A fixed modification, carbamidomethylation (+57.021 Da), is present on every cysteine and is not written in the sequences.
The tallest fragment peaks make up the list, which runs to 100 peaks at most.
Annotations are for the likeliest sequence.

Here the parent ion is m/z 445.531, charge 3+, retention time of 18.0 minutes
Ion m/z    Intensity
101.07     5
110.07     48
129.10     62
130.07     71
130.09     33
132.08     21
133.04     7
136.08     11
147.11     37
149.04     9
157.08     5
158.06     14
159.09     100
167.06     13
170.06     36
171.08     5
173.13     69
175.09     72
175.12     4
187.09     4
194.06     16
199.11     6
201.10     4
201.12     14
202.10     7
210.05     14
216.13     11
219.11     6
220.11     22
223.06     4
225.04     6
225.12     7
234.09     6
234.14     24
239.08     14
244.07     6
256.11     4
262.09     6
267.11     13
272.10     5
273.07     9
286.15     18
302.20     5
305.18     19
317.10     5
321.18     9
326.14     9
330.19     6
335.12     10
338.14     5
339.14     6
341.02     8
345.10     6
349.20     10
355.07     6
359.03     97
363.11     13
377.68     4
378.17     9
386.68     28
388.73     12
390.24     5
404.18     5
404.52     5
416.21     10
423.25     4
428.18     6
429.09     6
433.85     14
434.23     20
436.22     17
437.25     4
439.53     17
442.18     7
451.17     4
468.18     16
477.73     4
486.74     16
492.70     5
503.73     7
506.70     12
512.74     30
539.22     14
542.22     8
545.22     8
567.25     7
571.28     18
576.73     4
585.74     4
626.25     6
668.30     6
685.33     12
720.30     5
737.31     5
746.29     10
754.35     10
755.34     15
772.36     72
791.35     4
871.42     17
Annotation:
147.11 → y1+ +K
234.14 → y2+ +S
305.18 → y3+ +A
434.23 → y4+ +E
571.28 → y5+ +H
286.15 → y5++
685.33 → y6+ +N
772.36 → y7+ +S
386.68 → y7++
871.42 → y8+ +V
436.22 → y8++
486.74 → y9++ +T
363.11 → b2+ +W[+15.9949]C
129.10 → y1-H2O+
130.09 → y1-NH3+
216.13 → y2-H2O+
416.21 → y4-H2O+
668.30 → y6-NH3+
754.35 → y7-H2O+
755.34 → y7-NH3+
377.68 → y7-H2O++
378.17 → y7-NH3++
477.73 → y9-H2O++
345.10 → b2-H2O+
545.22 → b4-H2O+
746.29 → b6-H2O+
442.18 → b7-H2O++
506.70 → b8-H2O++
542.22 → b9-H2O++
585.74 → b10-H2O++
175.09 → a1+
335.12 → a2+
439.53 → precursor-H2O+++
173.13 → int(TV-CO)
201.12 → int(TV)
234.09 → int(CT-CO)
244.07 → int(CT-H2O)
262.09 → int(CT)
338.14 → int(HEA)
339.14 → int(SNH)
468.18 → int(SNHE)
110.07 → imm. H
133.04 → imm. C(cam)
159.09 → imm. W
Hits: {"W[+15.9949]CTVSNHEASK": "90%"}
Calculated monoisotopic mass: 1333.5721 Da
Cleavages seen: 9 of 10
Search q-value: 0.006
Precursor neutral mass: 1333.571 Da

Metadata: The sample comes from Ursus arctos arctos. Experimental condition: material: blood plasma (EDTA); extract: 50K MWCO filter permeate. Enzymatic digestion was performed using trypsin. Which instrument and fragmentation? Q Exactive HF and HCD.